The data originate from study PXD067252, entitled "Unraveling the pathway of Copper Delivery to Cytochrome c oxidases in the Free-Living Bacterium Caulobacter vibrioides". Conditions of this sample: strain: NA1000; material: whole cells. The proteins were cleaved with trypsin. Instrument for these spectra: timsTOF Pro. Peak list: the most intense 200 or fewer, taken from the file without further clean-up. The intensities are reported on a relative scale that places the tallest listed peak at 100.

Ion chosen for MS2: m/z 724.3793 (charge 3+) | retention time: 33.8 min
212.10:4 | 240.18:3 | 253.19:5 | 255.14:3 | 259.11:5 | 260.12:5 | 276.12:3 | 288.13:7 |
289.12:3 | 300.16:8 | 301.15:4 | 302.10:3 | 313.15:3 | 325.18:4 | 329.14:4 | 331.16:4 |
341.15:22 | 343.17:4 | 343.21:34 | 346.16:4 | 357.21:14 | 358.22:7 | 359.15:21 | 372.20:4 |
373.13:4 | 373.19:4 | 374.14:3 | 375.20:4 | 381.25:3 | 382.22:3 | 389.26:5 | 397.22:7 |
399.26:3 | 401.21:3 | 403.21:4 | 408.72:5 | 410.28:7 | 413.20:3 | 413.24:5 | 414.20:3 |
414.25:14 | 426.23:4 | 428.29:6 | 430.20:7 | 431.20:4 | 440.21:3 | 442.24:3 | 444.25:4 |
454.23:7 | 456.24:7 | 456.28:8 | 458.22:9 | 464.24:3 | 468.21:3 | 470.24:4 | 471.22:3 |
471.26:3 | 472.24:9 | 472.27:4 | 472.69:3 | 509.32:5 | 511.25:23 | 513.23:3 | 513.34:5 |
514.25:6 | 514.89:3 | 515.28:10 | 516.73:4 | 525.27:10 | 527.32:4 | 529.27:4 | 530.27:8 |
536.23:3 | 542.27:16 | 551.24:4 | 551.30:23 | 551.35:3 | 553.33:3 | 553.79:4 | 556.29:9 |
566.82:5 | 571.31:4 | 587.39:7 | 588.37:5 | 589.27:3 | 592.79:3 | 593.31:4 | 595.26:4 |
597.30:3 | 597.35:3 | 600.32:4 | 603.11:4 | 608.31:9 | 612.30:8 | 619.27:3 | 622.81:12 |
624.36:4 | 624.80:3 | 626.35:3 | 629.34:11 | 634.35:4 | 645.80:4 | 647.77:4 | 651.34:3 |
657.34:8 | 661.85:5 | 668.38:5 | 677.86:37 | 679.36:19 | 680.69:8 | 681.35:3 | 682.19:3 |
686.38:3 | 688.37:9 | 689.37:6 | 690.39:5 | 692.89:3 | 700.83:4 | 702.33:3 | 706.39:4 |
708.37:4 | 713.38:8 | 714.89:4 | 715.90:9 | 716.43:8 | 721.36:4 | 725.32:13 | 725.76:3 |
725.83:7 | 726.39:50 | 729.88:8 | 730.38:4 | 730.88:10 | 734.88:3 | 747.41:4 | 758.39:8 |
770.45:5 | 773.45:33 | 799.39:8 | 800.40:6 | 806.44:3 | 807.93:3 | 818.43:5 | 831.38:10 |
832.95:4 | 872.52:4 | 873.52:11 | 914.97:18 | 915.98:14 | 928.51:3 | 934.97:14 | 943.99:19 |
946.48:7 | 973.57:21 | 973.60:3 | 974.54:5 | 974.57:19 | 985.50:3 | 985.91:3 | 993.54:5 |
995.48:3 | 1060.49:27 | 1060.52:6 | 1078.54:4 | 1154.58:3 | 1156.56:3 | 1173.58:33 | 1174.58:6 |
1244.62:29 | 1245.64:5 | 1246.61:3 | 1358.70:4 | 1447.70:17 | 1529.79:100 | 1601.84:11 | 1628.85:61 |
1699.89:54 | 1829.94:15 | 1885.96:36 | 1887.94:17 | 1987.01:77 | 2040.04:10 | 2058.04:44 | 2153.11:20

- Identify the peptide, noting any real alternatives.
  {"IATGEAVATLAIDEGAHHAPAR": "secure, 99%"}

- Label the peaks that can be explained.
  300.16  int EAV
302.10  int DEG
343.21  y3
357.21  int ATLA
358.22  int ATLA isotope
359.15  int ATGE
373.13  int DEGA
397.22  y4-NH3
399.26  int TLAI
408.72  y8^2+
413.24  int LAID
414.25  y4
444.25  a5
454.23  b5-H2O
464.24  y9-H2O^2+
472.24  b5
525.27  b6-H2O
551.30  y5
622.81  y12^2+
679.36  y13^2+
688.37  y6
689.37  y6 isotope
713.38  b8
729.88  y14^2+
730.38  y14^2+ isotope
799.39  y8-NH3
800.40  y8-NH3 isotope
934.97  y19-NH3^2+
985.50  y20-NH3^2+
1060.49  y10
1156.56  y11-NH3
1173.58  y11
1174.58  y11 isotope
1244.62  y12
1529.79  y15
1628.85  y16
1699.89  y17
1885.96  y19
1987.01  y20
2040.04  y21-H2O
2058.04  y21